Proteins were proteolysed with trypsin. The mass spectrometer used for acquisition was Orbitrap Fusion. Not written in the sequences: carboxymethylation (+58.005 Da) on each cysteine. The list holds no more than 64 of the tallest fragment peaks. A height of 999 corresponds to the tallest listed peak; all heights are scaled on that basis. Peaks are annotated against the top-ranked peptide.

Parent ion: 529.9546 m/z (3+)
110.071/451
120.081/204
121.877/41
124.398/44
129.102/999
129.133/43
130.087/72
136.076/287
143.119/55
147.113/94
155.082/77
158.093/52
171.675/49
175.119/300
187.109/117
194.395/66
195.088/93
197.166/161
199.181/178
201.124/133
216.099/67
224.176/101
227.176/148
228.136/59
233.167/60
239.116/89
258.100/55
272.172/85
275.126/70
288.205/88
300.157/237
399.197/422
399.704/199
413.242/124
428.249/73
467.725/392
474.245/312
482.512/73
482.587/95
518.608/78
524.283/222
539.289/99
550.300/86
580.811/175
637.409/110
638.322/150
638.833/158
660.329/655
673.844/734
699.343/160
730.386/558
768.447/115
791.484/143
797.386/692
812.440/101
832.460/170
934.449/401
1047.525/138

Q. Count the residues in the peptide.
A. 13 amino acid residues.

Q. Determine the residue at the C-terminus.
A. Arginine, R.

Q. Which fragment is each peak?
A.
y11^2 673.844
y6 797.386
y5 660.329
y12^2 730.386
immonium H 110.071
y6^2 399.197
y7 934.449
y7^2 467.725
y4 474.245
y1 175.119
internal-LAD 300.157
prec-NH3^3 524.283
internal-II-CO 199.181
y9^2 580.811
y10^2 638.322
internal-II 227.176
b7 791.484
y8 1047.525
internal-LADI 413.242
b2-H2O 224.176
b4 428.249
internal-HH 275.126
y1-NH3 158.093

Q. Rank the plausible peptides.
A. KLADIIHHWNANR
Confidence in the match: 99%

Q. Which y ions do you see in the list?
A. y1, y4, y5, y6, y7, y8, y9, y10, y11 and y12.